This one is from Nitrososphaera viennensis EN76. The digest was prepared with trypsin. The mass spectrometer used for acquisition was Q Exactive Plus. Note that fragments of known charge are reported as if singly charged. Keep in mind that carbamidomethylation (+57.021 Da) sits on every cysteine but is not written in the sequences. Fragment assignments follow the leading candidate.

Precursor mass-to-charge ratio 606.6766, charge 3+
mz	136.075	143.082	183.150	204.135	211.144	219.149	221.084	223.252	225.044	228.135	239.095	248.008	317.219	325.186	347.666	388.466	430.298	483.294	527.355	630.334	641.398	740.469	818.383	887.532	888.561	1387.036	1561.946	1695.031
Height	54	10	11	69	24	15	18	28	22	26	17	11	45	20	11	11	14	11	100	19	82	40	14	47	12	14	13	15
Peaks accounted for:
m/z 136.08: imm. Y
m/z 143.08: b(2)+
m/z 183.15: PL-CO internal
m/z 204.14: y(2)+
m/z 211.14: PL internal
m/z 228.14: LN internal
m/z 317.22: y(3)+
m/z 325.19: NPL internal
m/z 430.30: y(4)+
m/z 483.29: b(5)+
m/z 527.36: y(5)+
m/z 641.40: y(6)+
m/z 740.47: y(7)+
m/z 887.53: y(8)+
Proposed peptide: AALNLYDGLFVNPLIGK
Confidence: near certain, 99%
Elemental formula: C86H136N20O23 | Monoisotopic mass: 1817.0087 Da | Error: -0.4 ppm | Bonds covered: 9 of 16 | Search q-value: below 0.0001 | Species: Nitrososphaera viennensis | Observed mass: 1817.008 Da | Stretches of unproven order: L3-L5, Y6-L9, G16-K17